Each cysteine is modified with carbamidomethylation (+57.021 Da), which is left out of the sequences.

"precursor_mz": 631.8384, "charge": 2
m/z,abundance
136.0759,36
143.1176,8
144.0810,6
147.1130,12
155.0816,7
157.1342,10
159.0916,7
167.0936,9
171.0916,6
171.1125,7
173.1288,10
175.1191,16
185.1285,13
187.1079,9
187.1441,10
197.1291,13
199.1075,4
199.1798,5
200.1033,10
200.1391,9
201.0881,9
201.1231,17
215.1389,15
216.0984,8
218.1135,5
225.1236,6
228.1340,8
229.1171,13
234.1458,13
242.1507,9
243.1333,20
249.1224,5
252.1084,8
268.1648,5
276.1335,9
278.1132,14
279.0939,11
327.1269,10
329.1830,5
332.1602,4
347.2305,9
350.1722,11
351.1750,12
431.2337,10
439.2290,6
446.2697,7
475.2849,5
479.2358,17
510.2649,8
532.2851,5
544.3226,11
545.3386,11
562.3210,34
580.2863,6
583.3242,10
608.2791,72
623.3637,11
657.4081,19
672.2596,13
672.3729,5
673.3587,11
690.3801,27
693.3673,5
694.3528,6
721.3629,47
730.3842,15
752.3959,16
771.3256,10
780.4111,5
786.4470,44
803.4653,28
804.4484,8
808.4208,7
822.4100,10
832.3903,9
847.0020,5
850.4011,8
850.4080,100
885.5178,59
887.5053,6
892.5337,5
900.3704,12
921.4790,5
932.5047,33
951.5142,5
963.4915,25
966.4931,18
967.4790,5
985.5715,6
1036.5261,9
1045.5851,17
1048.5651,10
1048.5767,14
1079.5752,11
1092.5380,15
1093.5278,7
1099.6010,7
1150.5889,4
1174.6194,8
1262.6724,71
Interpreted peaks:
y1 175.12
y3 431.23
y4 544.32
y5 657.41
y6 786.45
y7 885.52
y9 1099.60
b2 279.09
a3 350.17
p 1262.67
imm Y 136.08
Peptide candidates:
1. YN[Deamidated]VVEILQQR - more likely than not

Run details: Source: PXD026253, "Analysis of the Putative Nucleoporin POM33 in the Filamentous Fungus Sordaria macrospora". Taxonomy: Sordaria macrospora. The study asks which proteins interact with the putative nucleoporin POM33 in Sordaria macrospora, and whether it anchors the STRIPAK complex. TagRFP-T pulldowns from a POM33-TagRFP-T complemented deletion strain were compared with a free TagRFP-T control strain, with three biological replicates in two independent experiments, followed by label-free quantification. Sample details: material: mycelium; medium: biomalt maize medium (BMM), liquid; time: 3 days growth; extract: anti-TagRFP-T pulldown, in-gel tryptic digest. The peptides come from proteins digested with trypsin. Recorded on Q Exactive HF. Fragments with a clear isotope pattern were recalculated as singly charged ions.